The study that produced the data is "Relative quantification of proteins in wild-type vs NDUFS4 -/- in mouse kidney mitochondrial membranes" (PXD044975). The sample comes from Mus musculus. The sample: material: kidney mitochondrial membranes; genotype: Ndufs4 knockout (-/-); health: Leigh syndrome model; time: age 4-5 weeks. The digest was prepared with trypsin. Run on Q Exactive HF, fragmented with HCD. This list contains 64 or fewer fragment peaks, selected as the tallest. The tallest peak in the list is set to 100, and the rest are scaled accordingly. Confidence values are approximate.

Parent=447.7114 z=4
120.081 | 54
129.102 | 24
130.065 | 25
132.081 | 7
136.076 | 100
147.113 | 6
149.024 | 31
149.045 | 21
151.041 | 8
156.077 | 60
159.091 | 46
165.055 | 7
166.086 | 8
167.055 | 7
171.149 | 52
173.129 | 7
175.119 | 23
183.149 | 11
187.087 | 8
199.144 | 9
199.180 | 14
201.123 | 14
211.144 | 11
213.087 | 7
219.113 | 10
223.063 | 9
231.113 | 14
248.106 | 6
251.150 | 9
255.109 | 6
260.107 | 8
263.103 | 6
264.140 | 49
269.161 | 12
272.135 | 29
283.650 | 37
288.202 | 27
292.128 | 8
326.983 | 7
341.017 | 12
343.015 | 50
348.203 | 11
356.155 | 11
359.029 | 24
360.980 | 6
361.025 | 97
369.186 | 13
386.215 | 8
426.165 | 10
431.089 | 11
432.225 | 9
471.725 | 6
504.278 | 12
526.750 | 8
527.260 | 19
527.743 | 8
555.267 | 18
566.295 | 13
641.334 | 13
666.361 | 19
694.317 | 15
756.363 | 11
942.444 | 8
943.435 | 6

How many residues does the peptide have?
Residue count: 13.

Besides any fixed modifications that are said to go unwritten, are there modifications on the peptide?
None.

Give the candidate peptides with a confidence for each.
* RDPWYQWDHSELR | almost certain, 99%

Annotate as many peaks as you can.
175.119 is y1, 288.202 is y2, 504.278 is y4, 641.334 is y5, 756.363 is y6, 942.444 is y7, 471.725 is y7^2+, 272.135 is b2, 369.186 is b3, 555.267 is b4, 526.750 is y8-H2O^2+, 255.109 is b2-NH3, 136.076 is immonium Y, 159.091 is immonium W

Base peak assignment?
m/z 136.076 = immonium Y; the immonium ion of tyrosine.